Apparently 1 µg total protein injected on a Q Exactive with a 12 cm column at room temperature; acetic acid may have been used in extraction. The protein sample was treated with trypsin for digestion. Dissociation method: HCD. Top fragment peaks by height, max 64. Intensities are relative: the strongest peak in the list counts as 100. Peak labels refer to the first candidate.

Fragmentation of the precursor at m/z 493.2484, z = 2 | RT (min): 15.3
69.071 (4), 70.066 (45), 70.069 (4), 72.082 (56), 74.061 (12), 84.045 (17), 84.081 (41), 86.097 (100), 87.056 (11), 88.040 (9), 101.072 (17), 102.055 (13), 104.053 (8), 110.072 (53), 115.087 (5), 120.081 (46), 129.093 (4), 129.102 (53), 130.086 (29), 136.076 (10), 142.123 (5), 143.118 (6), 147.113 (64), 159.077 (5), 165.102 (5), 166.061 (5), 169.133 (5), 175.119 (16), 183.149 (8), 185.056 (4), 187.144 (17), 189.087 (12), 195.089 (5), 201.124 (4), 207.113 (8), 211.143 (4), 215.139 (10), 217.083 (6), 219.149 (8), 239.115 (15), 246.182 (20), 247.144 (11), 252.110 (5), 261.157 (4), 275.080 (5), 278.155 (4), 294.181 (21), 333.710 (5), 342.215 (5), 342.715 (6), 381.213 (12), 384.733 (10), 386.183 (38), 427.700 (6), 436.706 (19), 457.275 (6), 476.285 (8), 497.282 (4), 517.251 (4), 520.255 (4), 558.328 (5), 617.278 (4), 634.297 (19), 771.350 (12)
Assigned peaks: 72.082 immonium V, 74.061 immonium T, 84.081 immonium K-NH3, 86.097 immonium L/I, 87.056 immonium N, 110.072 immonium H, 129.102 y1-H2O, 130.086 y1-NH3, 147.113 y1, 187.144 a2, 215.139 b2, 239.115 internal TH, 246.182 y2, 252.110 internal HN, 275.080 internal NC[+57.0215], 342.215 y3-H2O, 386.183 y6²⁺, 427.700 y7-H2O²⁺, 436.706 y7²⁺, 520.255 y4, 617.278 y5-NH3, 634.297 y5
Putative IDs:
1) ITHNC[+57.0215]NVK (99%)
Calculated mass: 984.4811 Da
Matched intensity: 59%
Bonds covered: 6 of 7
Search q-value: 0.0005
Neutral mass: 984.482 Da